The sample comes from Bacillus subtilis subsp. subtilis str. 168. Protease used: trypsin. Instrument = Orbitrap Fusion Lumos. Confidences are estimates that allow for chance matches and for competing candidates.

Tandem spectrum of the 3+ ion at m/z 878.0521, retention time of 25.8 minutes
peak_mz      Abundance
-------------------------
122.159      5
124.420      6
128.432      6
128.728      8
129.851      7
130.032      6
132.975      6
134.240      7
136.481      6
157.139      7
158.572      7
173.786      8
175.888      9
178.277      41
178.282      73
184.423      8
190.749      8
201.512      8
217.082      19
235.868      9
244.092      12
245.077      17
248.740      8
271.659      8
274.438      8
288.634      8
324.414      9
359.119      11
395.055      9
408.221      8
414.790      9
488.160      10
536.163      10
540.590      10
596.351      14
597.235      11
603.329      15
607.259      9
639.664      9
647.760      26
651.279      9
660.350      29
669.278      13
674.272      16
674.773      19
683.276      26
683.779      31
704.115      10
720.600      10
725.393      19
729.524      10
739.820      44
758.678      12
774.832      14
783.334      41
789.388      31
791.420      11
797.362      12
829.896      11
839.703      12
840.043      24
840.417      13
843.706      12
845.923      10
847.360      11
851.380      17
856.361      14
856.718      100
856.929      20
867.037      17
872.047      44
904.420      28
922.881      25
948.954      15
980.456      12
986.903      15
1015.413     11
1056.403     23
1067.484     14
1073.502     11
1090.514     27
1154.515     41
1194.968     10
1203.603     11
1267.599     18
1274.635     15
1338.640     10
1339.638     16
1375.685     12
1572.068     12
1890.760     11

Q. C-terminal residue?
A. That is arginine (R).

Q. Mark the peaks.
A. [(217.082, "a2"), (245.077, "b2"), (359.119, "b3"), (488.160, "b4"), (596.351, "y6-CH4SO"), (597.235, "b10^2+"), (603.329, "y5"), (647.760, "b11^2+"), (660.350, "y6"), (674.272, "b12-H2O^2+"), (674.773, "b12-H2O^2+ isotope"), (683.276, "b12^2+"), (683.779, "b12^2+ isotope"), (725.393, "y7-CH4SO"), (739.820, "b13^2+"), (758.678, "y20^3+"), (783.334, "b14^2+"), (789.388, "y7"), (829.896, "y15-NH3^2+"), (839.703, "y22^3+"), (840.043, "y22^3+ isotope"), (840.417, "y8-CH4SO"), (856.361, "b15-NH3^2+"), (856.718, "precursor-CH4SO^3+"), (872.047, "precursor-H2O^3+"), (904.420, "y8"), (980.456, "y17^2+"), (986.903, "b17^2+"), (1015.413, "b18^2+"), (1056.403, "b9"), (1067.484, "y9"), (1090.514, "y10-CH4SO"), (1154.515, "y10"), (1203.603, "y11-CH4SO"), (1267.599, "y11"), (1274.635, "y12-CH4SO"), (1338.640, "y12"), (1339.638, "y12 isotope"), (1375.685, "y13-CH4SO")]

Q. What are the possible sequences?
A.
- DENEGQHM[Oxidation]VHTALSYDEGPIAM[Oxidation]R | near certain, 99%